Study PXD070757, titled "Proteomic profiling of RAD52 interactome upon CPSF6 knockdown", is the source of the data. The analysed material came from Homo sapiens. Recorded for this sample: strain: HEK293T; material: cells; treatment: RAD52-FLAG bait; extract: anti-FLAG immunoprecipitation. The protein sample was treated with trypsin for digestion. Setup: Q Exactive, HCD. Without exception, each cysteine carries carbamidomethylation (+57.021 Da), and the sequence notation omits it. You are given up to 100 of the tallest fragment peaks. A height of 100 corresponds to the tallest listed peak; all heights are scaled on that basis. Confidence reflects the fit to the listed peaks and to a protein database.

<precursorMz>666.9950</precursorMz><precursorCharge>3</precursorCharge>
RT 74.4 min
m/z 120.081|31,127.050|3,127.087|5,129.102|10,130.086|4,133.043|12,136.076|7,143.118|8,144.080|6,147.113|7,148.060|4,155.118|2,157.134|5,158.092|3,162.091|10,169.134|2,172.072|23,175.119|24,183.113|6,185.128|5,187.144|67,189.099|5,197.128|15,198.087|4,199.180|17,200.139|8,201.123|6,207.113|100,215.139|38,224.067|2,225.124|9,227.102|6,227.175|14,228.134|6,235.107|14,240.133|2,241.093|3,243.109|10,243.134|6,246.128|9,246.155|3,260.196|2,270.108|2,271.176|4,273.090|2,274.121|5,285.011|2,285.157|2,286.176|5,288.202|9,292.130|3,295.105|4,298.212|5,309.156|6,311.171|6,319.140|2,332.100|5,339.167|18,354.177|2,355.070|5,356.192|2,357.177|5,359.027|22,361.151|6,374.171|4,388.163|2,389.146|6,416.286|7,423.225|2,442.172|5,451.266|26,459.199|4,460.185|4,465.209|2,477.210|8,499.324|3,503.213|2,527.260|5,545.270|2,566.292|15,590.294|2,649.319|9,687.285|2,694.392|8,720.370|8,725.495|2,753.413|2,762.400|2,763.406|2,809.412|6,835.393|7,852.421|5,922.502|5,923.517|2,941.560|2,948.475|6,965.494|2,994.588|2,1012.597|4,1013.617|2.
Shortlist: none found